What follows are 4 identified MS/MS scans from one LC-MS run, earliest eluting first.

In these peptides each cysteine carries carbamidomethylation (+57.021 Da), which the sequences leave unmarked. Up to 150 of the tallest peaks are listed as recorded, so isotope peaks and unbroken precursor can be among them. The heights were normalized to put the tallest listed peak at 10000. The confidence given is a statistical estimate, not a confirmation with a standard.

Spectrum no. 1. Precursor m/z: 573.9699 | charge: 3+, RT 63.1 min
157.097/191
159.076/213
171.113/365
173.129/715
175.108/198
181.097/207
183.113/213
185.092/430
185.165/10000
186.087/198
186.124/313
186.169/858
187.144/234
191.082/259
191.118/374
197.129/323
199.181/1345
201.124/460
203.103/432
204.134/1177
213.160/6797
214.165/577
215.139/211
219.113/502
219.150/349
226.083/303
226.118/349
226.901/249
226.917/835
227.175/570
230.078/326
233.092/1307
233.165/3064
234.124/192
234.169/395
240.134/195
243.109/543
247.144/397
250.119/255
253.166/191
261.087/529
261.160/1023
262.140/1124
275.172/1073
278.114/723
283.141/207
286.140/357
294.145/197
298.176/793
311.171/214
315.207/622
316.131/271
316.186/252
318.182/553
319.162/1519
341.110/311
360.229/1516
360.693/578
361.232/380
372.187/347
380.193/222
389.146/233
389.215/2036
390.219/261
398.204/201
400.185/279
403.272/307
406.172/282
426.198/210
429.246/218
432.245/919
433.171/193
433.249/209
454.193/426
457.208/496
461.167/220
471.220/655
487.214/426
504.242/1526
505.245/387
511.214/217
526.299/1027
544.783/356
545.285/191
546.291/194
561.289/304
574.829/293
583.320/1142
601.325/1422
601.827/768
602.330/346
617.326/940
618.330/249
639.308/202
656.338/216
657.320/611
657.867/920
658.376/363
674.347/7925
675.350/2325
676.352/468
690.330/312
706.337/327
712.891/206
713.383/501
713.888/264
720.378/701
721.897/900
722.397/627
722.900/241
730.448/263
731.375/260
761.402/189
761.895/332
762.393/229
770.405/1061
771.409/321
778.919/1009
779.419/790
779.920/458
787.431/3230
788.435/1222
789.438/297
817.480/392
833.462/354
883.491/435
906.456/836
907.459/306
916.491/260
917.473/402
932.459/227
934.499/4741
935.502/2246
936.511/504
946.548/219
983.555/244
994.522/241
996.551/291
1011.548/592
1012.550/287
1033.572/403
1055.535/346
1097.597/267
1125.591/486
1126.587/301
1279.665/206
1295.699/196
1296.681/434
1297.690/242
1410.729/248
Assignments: a2 at 250.119, b2-NH3 at 261.087, y2 at 262.140, b2 at 278.114, y3 at 319.162, b3-NH3 at 389.146, b3 at 406.172, y4 at 432.245, y4+i at 433.249, y9^2 at 544.783, y9^2+i at 545.285, y5 at 561.289, y10^2 at 601.325, y10^2+i at 601.827, y10^2+2i at 602.330, y11^2 at 657.867, y6 at 690.330, y12-H2O^2 at 712.891, y12-NH3^2 at 713.383, y12-NH3^2+i at 713.888, y12^2 at 721.897, y12^2+i at 722.397, y12^2+2i at 722.900, y13-NH3^2 at 770.405, y13^2 at 778.919, y13^2+i at 779.419, y13^2+2i at 779.920, y8 at 932.459
Top hit: YNQILRIEEELGDK (good, 90%)
Chemical formula: C75H122N20O26
Calculated mass: 1718.8839 Da
Intensity explained: 15%
Bonds covered: 11 of 13
Residues whose order the peaks leave open: I7-E8, D13-K14
Likely also present: LVFLGLDNAGK, 2+, precursor 573.83. Ions: y2 at 204.134, b2 at 213.160, y3 at 275.172, b3 at 360.229, y4 at 389.215, y5 at 504.242, y6 at 617.326, y7 at 674.347, y8 at 787.431, y9 at 934.499, y10 at 1033.572

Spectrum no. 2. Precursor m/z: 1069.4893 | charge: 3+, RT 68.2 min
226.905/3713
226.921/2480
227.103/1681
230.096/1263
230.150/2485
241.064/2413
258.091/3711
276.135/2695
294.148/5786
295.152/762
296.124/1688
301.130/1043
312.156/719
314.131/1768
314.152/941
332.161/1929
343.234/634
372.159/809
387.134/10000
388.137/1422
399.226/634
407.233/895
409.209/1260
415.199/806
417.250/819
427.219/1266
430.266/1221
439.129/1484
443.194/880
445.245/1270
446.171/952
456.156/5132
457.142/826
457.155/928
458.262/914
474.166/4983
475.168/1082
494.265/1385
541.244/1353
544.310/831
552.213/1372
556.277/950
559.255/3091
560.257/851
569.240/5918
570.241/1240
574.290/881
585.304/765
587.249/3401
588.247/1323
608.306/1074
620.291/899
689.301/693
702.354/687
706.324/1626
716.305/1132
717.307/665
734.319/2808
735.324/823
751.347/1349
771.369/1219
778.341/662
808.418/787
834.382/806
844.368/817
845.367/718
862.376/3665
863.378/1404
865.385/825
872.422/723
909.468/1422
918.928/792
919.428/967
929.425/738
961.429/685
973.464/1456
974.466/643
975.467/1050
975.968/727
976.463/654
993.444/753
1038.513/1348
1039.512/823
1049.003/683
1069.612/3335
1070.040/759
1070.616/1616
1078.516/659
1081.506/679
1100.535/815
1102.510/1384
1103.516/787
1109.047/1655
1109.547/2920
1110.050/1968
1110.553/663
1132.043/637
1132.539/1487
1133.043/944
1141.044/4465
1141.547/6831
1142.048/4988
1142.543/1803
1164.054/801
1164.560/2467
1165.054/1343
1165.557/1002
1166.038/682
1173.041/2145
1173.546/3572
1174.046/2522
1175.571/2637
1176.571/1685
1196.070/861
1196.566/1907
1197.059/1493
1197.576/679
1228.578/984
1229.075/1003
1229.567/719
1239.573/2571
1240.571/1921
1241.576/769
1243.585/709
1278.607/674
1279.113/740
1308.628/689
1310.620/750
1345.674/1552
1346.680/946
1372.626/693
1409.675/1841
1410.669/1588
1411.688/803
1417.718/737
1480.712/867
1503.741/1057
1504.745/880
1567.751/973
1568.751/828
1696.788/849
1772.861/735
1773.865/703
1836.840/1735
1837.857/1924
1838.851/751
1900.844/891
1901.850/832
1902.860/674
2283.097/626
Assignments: int. PE at 227.103, a2 at 230.096, y2-CH4SO at 230.150, b2 at 258.091, int. FQ at 276.135, y2 at 294.148, y2+i at 295.152, int. PSF-H2O at 314.152, int. PSF at 332.161, y3-CH4SO at 343.234, b3 at 387.134, b3+i at 388.137, y3 at 407.233, int. PESL at 427.219, y4-CH4SO at 430.266, int. PSFL at 445.245, a4 at 446.171, b4-H2O at 456.156, b4-H2O+i at 457.155, b4 at 474.166, b4+i at 475.168, y4 at 494.265, y5-CH4SO at 544.310, a5 at 559.255, a5+i at 560.257, b5-H2O at 569.240, b5-H2O+i at 570.241, int. PESLF at 574.290, b5 at 587.249, b5+i at 588.247, y5 at 608.306, y10^2 at 620.291, a6 at 706.324, b6-H2O at 716.305, b6-H2O+i at 717.307, b6 at 734.319, b6+i at 735.324, y6 at 771.369, y7-CH4SO at 808.418, a7 at 834.382, b7-H2O at 844.368, b7-H2O+i at 845.367, b7 at 862.376, b7+i at 863.378, y7 at 872.422, y8-CH4SO at 909.468, y8 at 973.464, y8+i at 974.466, y9-CH4SO at 1038.513, y9-CH4SO+i at 1039.512, y9 at 1102.510, y9+i at 1103.516, y21-CH4SO^2 at 1141.044, y21-CH4SO^2+i at 1141.547, y21-CH4SO^2+2i at 1142.048, y21-CH4SO^2+3i at 1142.543, y21^2 at 1173.041, y21^2+i at 1173.546, y21^2+2i at 1174.046, y10-CH4SO at 1175.571, y10-CH4SO+i at 1176.571, y10 at 1239.573, y10+i at 1240.571, y10+2i at 1241.576, y23-CH4SO^2 at 1278.607, y23-CH4SO^2+i at 1279.113, y23^2 at 1310.620, y12-CH4SO at 1345.674, y12-CH4SO+i at 1346.680, y12 at 1409.675, y12+i at 1410.669, y13 at 1480.712, y14-CH4SO at 1503.741, y14-CH4SO+i at 1504.745, y14 at 1567.751, y14+i at 1568.751, y15 at 1696.788, y17-CH4SO at 1836.840, y17-CH4SO+i at 1837.857, y17-CH4SO+2i at 1838.851, y17 at 1900.844, y17+i at 1901.850, y17+2i at 1902.860
Top hit: CPESLFQPSFLGM(ox)ESAGIHETTYNSIM(ox)K (firm, 99%)
Chemical formula: C139H212N34O47S3
Calculated mass: 3205.4406 Da
Intensity explained: 67%
Bonds covered: 20 of 27
Residues whose order the peaks leave open: C1-P2, P8-L11, G12-M13, G17-I18, M27-K28

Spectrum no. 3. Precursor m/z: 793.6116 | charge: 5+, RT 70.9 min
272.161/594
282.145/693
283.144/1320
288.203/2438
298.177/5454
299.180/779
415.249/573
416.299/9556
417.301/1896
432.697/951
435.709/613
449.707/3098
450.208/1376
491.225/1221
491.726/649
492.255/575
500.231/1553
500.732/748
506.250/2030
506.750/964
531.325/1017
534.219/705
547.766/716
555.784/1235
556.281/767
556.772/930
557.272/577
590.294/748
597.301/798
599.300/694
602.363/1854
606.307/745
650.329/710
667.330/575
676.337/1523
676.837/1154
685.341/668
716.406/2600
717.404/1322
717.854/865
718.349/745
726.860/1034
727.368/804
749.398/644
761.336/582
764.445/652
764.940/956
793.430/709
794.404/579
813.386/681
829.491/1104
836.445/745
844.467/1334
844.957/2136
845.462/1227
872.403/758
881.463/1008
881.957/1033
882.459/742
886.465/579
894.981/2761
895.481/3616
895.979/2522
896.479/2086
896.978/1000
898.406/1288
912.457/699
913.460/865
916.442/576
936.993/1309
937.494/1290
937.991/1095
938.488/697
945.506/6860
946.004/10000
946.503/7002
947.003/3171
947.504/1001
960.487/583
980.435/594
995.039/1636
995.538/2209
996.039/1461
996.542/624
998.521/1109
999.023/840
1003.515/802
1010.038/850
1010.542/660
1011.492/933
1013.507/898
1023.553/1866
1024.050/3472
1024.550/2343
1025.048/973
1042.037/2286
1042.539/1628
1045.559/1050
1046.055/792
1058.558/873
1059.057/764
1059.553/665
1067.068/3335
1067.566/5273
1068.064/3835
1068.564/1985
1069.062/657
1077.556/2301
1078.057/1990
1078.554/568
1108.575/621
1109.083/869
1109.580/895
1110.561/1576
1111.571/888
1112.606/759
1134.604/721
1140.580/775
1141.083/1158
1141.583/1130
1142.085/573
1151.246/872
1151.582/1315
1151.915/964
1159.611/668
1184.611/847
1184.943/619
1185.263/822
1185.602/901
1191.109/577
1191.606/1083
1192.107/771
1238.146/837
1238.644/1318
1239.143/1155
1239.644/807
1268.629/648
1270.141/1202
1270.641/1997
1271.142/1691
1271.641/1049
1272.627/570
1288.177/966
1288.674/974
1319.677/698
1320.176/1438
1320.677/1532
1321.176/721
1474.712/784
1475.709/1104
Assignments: b3-H2O at 298.177, b3-H2O+i at 299.180, y7^2 at 415.249, y3 at 416.299, y3+i at 417.301, y4 at 531.325, int. PTYGD at 534.219, y5 at 602.363, y6 at 716.406, y6+i at 717.404, y13^2 at 764.445, y7 at 829.491, y15-NH3^2 at 886.465, y15^2 at 894.981, y15^2+i at 895.481, y15^2+2i at 895.979, y15^2+3i at 896.479, b17^2 at 916.442, y16-NH3^2 at 936.993, y16-NH3^2+i at 937.494, y16-NH3^2+2i at 937.991, y16-NH3^2+3i at 938.488, y16^2 at 945.506, y16^2+i at 946.004, y16^2+2i at 946.503, y16^2+3i at 947.003, y17^2 at 995.039, y17^2+i at 995.538, y17^2+2i at 996.039, y17^2+3i at 996.542, y18^2 at 1023.553, y18^2+i at 1024.050, y18^2+2i at 1024.550, y18^2+3i at 1025.048, y19-NH3^2 at 1058.558, y19-NH3^2+i at 1059.057, y19-NH3^2+2i at 1059.553, y19^2 at 1067.068, y19^2+i at 1067.566, y19^2+2i at 1068.064, y19^2+3i at 1068.564, y29^3 at 1077.556, y20^2 at 1140.580, y20^2+i at 1141.083, y20^2+2i at 1141.583, y20^2+3i at 1142.085, y21^2 at 1191.109, y21^2+i at 1191.606, y21^2+2i at 1192.107, y23-CH4SO^2 at 1238.146, y23-CH4SO^2+i at 1238.644, y23-CH4SO^2+2i at 1239.143, y23-CH4SO^2+3i at 1239.644, y23^2 at 1270.141, y23^2+i at 1270.641, y23^2+2i at 1271.142, y23^2+3i at 1271.641, y24^2 at 1319.677, y24^2+i at 1320.176, y24^2+2i at 1320.677, y24^2+3i at 1321.176
Top hit: LTTPTYGDLNHLVSATM(ox)SGVTTCLRFPGQLNADLRK (firm, 99%)
Chemical formula: C171H279N49O55S2
Calculated mass: 3962.9983 Da
Intensity explained: 59%
Bonds covered: 16 of 35
Residues whose order the peaks leave open: L1-G7, D8-L12, S14-A15, T22-C23, L24-Q29, L34-K36

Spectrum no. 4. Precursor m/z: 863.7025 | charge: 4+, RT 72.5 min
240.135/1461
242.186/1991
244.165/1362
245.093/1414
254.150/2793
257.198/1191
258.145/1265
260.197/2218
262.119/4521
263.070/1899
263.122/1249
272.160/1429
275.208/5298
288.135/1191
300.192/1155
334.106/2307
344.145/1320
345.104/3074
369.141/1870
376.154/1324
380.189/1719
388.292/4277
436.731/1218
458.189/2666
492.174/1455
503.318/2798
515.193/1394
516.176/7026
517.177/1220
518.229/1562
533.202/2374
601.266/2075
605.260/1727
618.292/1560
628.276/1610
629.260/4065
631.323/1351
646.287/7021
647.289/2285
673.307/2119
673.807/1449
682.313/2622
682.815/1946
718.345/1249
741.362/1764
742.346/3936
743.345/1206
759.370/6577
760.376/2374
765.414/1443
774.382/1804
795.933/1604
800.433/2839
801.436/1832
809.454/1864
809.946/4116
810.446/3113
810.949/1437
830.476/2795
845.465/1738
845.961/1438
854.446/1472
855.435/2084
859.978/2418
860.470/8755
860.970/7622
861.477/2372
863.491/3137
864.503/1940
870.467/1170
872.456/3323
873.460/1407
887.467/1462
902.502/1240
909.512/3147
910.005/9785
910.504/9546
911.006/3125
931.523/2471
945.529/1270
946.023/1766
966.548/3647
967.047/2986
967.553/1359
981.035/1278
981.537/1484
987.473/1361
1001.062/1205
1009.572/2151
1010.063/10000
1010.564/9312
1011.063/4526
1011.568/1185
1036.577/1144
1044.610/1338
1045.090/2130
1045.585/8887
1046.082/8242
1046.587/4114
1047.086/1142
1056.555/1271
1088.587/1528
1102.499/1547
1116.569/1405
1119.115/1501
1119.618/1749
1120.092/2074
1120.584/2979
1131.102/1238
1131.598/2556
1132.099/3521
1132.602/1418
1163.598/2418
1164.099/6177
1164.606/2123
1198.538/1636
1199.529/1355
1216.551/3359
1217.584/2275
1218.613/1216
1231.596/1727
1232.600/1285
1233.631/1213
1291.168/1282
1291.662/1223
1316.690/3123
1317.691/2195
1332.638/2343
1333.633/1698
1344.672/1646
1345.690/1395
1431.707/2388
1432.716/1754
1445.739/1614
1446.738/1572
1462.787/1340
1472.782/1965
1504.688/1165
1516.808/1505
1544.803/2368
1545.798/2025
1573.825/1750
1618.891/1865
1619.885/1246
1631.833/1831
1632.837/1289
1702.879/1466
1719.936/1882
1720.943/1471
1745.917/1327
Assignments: int. VTG-H2O at 240.135, int. ASI-H2O at 254.150, y2-H2O at 257.198, int. VTG at 258.145, int. ASI at 272.160, y2 at 275.208, int. SIV at 300.192, int. ADM(ox) at 334.106, int. LDD at 344.145, int. DDN at 345.104, b4-NH3 at 369.141, int. DM(ox)I at 376.154, y3 at 388.292, int. LDDN at 458.189, int. DDNF at 492.174, b5-H2O at 515.193, b5-NH3 at 516.176, b5-NH3+i at 517.177, b5 at 533.202, a6 at 618.292, b6-H2O at 628.276, b6-NH3 at 629.260, b6 at 646.287, b6+i at 647.289, b7-H2O at 741.362, b7-NH3 at 742.346, b7-NH3+i at 743.345, b7 at 759.370, b7+i at 760.376, y14^2 at 809.454, b8-H2O at 854.446, b8-NH3 at 855.435, y15^2 at 859.978, b8 at 872.456, b8+i at 873.460, y16^2 at 909.512, b9 at 987.473, y18-NH3^2 at 1001.062, y18^2 at 1009.572, y19-NH3^2 at 1036.577, y19^2 at 1045.090, b10 at 1102.499, b11-H2O at 1198.538, b11 at 1216.551, b23^2 at 1231.596, b25^2 at 1344.672
Top hit: QAADM(ox)ILLDDNFASIVTGVEEGRLIFDNLKK (good, 95%)
Chemical formula: C152H247N39O50S
Calculated mass: 3450.7705 Da
Intensity explained: 30%
Bonds covered: 16 of 30
Residues whose order the peaks leave open: Q1-M5, S14-I15, G18-R23, F26-N28

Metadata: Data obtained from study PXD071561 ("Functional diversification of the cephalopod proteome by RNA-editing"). Species sampled: Doryteuthis pealeii. The peptides result from digestion with trypsin. Setup: Orbitrap Exploris 480, HCD.